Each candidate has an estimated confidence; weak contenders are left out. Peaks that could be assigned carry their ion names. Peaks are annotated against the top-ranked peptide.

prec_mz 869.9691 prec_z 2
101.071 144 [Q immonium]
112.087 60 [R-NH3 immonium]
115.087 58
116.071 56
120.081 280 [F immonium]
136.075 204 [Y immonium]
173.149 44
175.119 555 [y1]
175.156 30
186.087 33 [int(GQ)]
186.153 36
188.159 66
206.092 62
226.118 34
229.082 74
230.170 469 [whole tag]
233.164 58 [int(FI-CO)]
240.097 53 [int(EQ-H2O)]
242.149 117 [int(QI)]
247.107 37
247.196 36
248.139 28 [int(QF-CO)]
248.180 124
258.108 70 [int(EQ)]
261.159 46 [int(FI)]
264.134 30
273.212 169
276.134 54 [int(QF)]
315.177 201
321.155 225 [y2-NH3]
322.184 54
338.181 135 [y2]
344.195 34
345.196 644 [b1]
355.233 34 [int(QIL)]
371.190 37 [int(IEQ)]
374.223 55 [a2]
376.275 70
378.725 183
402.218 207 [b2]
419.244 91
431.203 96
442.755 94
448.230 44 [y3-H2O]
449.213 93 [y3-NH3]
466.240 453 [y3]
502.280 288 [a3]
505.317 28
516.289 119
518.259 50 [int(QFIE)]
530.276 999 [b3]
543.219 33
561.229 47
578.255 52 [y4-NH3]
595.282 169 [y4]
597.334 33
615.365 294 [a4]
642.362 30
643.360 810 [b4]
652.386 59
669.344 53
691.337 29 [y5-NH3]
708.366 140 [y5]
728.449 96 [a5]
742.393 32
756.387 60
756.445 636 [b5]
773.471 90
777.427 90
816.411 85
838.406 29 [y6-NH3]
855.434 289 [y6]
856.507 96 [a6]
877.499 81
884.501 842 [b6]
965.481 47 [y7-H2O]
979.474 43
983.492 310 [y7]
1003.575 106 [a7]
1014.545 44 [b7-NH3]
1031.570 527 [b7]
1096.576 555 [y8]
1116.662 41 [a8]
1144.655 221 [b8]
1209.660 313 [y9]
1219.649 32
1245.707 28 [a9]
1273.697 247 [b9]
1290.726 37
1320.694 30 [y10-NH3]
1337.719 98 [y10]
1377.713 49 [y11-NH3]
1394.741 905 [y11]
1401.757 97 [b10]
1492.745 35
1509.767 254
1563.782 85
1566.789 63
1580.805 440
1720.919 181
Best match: [TMT6plex]-DGQILQFIEQYR
Estimated probability: 99%
Modified residues: a TMT 6/10/11-plex tag on the N-terminus; Elemental formula: C76[13C]4H124N19[15N]O23; Error: -0.9 ppm; Bond coverage: 11 of 11; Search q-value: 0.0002; Protein: Glutamate--tRNA ligase (gltX, P67021); Position in protein: 257-268; Protein's organism: Staphylococcus aureus

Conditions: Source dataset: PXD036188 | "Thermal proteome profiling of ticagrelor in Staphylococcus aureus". The sample comes from Staphylococcus aureus. Two-dimensional thermal proteome profiling (temperature and ticagrelor concentration) was used to find proteins whose stability or abundance changes when Staphylococcus aureus lysate or live cells are exposed to the antiplatelet drug ticagrelor. This was part of a study of drug combinations in Gram-positive bacteria, where ticagrelor synergised with cationic antibiotics. Recorded for this sample: tmt mix: ticagrelor doses and temperatures (2D thermal proteome profiling). Digestion of the proteins employed trypsin. The instrument used was Q Exactive.